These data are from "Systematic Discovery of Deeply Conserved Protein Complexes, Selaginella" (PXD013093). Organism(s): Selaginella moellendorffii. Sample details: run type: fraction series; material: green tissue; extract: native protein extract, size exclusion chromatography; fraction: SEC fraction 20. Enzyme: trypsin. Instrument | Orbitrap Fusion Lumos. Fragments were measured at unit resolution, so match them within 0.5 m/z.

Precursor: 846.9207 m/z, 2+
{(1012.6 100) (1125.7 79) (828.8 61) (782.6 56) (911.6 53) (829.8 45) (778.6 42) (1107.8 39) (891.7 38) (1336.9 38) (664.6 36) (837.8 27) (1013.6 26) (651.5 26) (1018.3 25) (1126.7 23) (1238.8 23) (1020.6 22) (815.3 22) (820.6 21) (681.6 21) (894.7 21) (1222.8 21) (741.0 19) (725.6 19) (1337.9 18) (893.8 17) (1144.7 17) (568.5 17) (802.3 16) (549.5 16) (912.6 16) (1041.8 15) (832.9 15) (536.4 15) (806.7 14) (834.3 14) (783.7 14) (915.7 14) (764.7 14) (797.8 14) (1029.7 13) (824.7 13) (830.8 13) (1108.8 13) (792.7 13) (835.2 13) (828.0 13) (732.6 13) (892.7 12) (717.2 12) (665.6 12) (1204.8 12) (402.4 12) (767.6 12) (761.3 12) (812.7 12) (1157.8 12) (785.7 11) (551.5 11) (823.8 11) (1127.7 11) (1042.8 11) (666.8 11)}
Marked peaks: 536.4 y5+, 651.5 y6+, 782.6 y7+, 1012.6 y9+, 1125.7 y10+, 1238.8 y11+, 741.0 y13++, 797.8 y14++, 568.5 b5+, 681.6 b6+, 1157.8 b10+, 551.5 b5-NH3+, 664.6 b6-NH3+, 764.7 b7-H2O+, 894.7 b8-NH3+, 911.6 y8+ or b8+, 665.6 b6-NH3+ isotope, 783.7 y7+ isotope, 1013.6 y9+ isotope, 1126.7 y10+ isotope
Best hit: VLNQLLTEMDGM(ox)NAK (confidence 99%)
Mass error: +2.7 ppm; Intensity explained: 41%; Bonds covered: 8 of 14; Observed mass: 1691.827 Da; Order not shown by the fragments: N3-Q4, T7-E8, G11-K15